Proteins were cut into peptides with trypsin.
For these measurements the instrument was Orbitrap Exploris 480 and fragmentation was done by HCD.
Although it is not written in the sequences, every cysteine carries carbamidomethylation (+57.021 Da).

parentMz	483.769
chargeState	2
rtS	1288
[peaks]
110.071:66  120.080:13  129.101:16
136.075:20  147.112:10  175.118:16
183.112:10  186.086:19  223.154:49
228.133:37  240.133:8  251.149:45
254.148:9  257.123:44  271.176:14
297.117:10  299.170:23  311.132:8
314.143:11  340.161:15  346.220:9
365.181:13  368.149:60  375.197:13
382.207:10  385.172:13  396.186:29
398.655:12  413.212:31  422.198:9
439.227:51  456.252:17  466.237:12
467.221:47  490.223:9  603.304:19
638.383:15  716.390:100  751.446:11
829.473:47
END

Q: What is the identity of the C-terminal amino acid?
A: Residue: arginine (R).

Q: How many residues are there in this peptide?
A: The peptide has 8 residues.

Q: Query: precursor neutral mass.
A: 965.523 Da, which is the difference m/z − 1.00728 multiplied by 2.

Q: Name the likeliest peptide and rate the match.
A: HLLLDAER - near certain, 99%

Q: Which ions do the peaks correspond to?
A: 110.071 imm H; 175.118 y1; 223.154 a2; 251.149 b2; 346.220 b3-H2O; 375.197 y3; 490.223 y4; 603.304 y5; 716.390 y6; 829.473 y7

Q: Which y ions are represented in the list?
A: y1, y3, y4, y5, y6 and y7.

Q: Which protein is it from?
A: NXPE family member 1 (NXPE1, Q8N323), residues 385 to 392.

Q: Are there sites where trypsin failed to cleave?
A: No.